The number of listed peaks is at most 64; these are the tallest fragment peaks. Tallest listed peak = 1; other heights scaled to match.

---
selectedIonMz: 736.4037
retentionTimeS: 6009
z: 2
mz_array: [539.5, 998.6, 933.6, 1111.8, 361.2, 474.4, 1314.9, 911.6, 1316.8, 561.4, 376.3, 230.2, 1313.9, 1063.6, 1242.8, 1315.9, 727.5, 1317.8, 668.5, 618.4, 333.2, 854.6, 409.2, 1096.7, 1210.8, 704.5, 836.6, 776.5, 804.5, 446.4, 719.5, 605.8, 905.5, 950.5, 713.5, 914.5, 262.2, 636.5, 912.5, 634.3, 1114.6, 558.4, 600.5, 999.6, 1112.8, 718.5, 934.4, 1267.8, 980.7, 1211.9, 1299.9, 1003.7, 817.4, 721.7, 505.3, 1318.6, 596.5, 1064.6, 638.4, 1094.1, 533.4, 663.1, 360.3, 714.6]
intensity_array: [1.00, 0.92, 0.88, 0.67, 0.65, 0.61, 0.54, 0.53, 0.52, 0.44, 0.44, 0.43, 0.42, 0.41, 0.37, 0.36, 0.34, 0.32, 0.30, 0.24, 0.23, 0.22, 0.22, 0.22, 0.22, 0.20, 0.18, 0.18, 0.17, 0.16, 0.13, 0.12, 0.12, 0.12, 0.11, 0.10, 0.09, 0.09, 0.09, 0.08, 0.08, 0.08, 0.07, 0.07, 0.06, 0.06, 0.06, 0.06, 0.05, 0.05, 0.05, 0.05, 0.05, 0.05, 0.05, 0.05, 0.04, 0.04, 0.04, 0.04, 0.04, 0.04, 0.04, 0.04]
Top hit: [TMT6plex]-MLSGWEYK[TMT6plex]
Reliability: 99%
Runners-up: none in contention
Molecular formula: C63[13C]8H108N12[15N]2O17S; Monoisotopic mass: 1470.7947 Da; Precursor mass error: -1.2 ppm; Intensity explained: 60%; Bonds covered: 7 of 7; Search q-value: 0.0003; Measured neutral mass: 1470.793 Da
Peak labels:
376.3	y1+
539.5	y2+
668.5	y3+
854.6	y4+
911.6	y5+
998.6	y6+
1111.8	y7+
361.2	b1+
474.4	b2+
561.4	b3+
618.4	b4+
804.5	b5+
933.6	b6+
1096.7	b7+
836.6	y4-H2O+
980.7	y6-H2O+
600.5	b4-H2O+
333.2	a1+
446.4	a2+
533.4	a3+
776.5	a5+
727.5	parent-H2O++
912.5	y5+ iso1
934.4	b6+ iso1
999.6	y6+ iso1
1112.8	y7+ iso1

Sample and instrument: Source organism: Mus musculus. Enzymatic digestion was performed using trypsin. Acquisition: CID on Orbitrap Fusion. Fragment m/z values are accurate only to about 0.5.